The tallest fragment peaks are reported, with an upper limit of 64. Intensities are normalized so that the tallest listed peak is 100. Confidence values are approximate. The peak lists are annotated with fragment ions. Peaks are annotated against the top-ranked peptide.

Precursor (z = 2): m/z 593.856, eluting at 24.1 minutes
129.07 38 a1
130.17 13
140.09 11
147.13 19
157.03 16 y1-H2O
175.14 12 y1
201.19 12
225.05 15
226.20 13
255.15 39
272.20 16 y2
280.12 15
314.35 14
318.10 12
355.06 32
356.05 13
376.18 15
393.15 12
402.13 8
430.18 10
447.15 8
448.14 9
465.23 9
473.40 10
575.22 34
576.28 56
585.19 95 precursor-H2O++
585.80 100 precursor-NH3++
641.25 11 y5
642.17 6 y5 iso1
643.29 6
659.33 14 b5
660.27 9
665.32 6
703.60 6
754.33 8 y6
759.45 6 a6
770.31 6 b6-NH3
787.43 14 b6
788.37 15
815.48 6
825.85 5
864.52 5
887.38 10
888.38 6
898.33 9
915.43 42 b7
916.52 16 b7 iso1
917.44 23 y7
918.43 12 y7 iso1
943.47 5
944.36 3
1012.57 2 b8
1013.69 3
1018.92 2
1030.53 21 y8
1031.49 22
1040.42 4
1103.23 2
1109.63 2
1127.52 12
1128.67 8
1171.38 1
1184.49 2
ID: RLYIIQQPR
Assignment confidence: about even, 50%
Runners-up: RLYLIQQPR (about even, 50%)
The sequence fits with Ile and with Leu.
Precursor neutral mass: 1185.697 Da

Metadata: The sample was obtained from Xenopus laevis. Sample conditions: material: egg extract; extract: biotinylated H3.3 N-terminal tail peptide pull-down, streptavidin beads. The peptides come from proteins digested with trypsin. Acquired on Orbitrap Fusion with HCD. Fragment masses are of low resolution, good to about 0.5 m/z.